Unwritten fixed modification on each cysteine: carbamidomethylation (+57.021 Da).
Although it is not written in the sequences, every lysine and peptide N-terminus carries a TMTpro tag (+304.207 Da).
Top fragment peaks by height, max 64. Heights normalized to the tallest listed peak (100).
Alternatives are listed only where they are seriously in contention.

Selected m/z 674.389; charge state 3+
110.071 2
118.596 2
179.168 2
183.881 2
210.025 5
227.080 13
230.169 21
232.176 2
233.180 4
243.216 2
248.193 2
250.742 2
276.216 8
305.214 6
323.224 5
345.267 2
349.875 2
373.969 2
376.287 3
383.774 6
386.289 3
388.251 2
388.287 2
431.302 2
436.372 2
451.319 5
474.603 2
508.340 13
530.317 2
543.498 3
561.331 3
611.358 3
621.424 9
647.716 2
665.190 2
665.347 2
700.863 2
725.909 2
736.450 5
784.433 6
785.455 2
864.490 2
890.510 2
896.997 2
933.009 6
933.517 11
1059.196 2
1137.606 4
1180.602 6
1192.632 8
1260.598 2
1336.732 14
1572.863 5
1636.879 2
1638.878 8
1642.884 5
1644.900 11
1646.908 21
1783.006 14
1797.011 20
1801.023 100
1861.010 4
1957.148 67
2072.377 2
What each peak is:
451.319: y1 +K
508.340: y2 +G
621.424: y3 +L
736.450: y4 +D
1137.606: y8
785.455: y9(2+) +K
700.863: b7(2+)
1336.732: b7-CH4SO
305.214: tag ion
ID: M(ox)KGTNEDLGK
Conf.: probable
Molecular formula: C68[13C]21H152N16[15N]6O27S; Bonds covered: 6 of 9; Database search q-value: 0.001; Measured neutral mass: 2020.145 Da; Stretches of unproven order: G3-E6

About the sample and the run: Cleavage enzyme: trypsin. What were the spectra measured on? Orbitrap Exploris 480. Peaks come from MaxQuant's processed lists, in which most multiply charged fragments are given as 1+.